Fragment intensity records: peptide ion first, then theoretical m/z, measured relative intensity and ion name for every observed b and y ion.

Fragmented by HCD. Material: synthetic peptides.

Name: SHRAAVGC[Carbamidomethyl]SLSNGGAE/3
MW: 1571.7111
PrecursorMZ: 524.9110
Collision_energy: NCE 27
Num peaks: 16
148.060 877 y1
219.098 264 y2
225.098 38 b2
333.140 28 y4
381.199 24 b3
420.201 77 b8^2
463.717 117 b9^2
520.259 132 b10^2
523.274 31 b5
563.775 183 b11^2
620.796 149 b12^2
622.342 122 b6
649.307 314 b13^2
677.818 999 b14^2
713.336 588 b15^2
1039.510 103 b10

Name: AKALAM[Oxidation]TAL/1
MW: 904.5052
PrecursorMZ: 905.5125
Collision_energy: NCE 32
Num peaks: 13
200.139 464 b2
203.139 46 y2
271.176 451 b3
304.187 173 y3
384.261 998 b4
451.222 231 y4
455.298 999 b5
522.259 178 y5
602.333 490 b6
703.381 528 b7
706.380 126 y7
774.418 680 b8
834.475 70 y8

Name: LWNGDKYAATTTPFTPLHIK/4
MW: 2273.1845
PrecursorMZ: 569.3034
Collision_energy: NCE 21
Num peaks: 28
147.113 50 y1
260.197 35 y2
300.171 603 b2
304.200 336 y5^2
354.724 151 y6^2
397.256 28 y3
414.214 79 b3
439.214 30 b7^2
474.732 106 b8^2
476.784 999 y8^2
510.251 88 b9^2
527.308 143 y9^2
563.651 169 y15^3
577.832 74 y10^2
607.393 760 y5
621.000 128 y17^3
628.356 137 y11^2
659.014 696 y18^3
661.822 111 b12^2
663.874 179 y12^2
699.393 59 y13^2
708.440 337 y6
710.349 57 b13^2
721.041 190 y19^3
783.883 76 b14^2
855.509 86 y7
877.420 42 b7
952.561 396 y8

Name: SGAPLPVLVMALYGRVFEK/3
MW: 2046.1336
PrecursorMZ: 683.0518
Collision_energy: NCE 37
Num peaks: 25
145.061 693 b2
147.113 249 y1
216.098 143 b3
276.155 105 y2
313.151 124 b4
423.224 93 y3
426.235 61 b5
607.324 214 y10^2
656.858 94 y11^2
713.400 286 y12^2
735.415 276 y6
762.934 114 y13^2
763.432 97 b15^2
811.460 436 y14^2
868.002 70 y15^2
898.478 474 y7
1011.562 443 y8
1082.599 686 y9
1213.640 999 y10
1312.708 513 y11
1312.733 513 b13
1425.792 367 y12
1524.861 91 y13
1525.856 57 b15
1621.913 130 y14

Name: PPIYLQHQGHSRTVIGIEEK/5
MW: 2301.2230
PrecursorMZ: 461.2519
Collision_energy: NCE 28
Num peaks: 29
147.113 622 y1
195.113 89 b2
276.155 397 y2
308.197 52 b3
391.205 56 b10^3
405.198 965 y3
425.235 62 b7^2
471.260 275 b4
485.263 61 y13^3
489.264 52 b8^2
505.932 404 b13^3
517.775 61 b9^2
518.282 205 y4
530.950 231 y14^3
538.955 962 b14^3
566.322 178 y10^2
575.304 927 y5
576.650 236 b15^3
584.344 74 b5
595.657 999 b16^3
611.331 77 y16^3
663.362 95 y12^2
665.685 80 y17^3
688.388 73 y6
703.380 439 y18^3
758.394 145 b13^2
795.921 149 y14^2
807.929 80 b14^2
892.981 214 b16^2

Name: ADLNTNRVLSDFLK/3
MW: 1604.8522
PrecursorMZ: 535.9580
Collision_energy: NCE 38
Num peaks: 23
147.113 999 y1
187.071 473 b2
260.197 705 y2
300.155 144 b3
407.265 338 y3
489.293 18 y8^2
522.292 61 y4
542.791 10 b10^2
546.314 56 y9^2
596.838 220 y10^2
609.324 182 y5
653.859 369 y11^2
710.401 195 y12^2
722.408 105 y6
767.915 117 y13^2
785.390 50 b7
821.477 35 y7
977.578 10 y8
1084.575 9 b10
1091.621 15 y9
1192.668 13 y10
1199.601 10 b11
1306.711 13 y11

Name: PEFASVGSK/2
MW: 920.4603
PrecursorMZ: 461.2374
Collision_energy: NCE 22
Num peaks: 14
147.113 53 y1
227.103 777 b2
234.145 24 y2
291.166 60 y3
348.190 13 y7^2
374.171 144 b3
390.235 28 y4
412.711 9 y8^2
445.208 57 b4
477.267 100 y5
532.240 17 b5
548.304 216 y6
695.372 999 y7
824.415 349 y8

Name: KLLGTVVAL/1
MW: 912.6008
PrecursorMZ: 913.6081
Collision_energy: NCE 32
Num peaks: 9
242.186 48 b2
302.207 53 y3
355.270 247 b3
412.292 203 b4
513.340 355 b5
612.408 922 b6
672.429 45 y7
711.476 999 b7
782.513 544 b8

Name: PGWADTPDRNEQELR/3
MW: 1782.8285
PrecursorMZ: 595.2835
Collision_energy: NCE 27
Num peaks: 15
155.081 275 b2
175.119 78 y1
288.203 154 y2
341.161 157 b3
412.198 136 b4
472.749 110 y7^2
527.225 171 b5
530.263 25 y8^2
578.789 159 y9^2
629.313 734 y10^2
686.826 386 y11^2
722.345 606 y12^2
748.824 91 b13^2
815.384 473 y13^2
843.895 999 y14^2

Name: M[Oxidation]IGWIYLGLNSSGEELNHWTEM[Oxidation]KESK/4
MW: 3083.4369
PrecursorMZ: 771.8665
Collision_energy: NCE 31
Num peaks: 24
147.113 135 y1
234.145 180 y2
261.127 317 b2
318.148 282 b3
363.187 146 y3
491.282 118 y4
504.228 471 b4
596.277 71 y9^2
617.312 626 b5
638.318 148 y5
709.840 62 y11^2
774.362 162 y12^2
780.375 675 b6
838.883 91 y13^2
867.394 707 y14^2
868.408 362 y7
893.459 491 b7
910.910 831 y15^2
950.480 484 b8
954.426 737 y16^2
1011.447 864 y17^2
1054.487 127 y8
1067.989 91 y18^2
1096.500 999 y19^2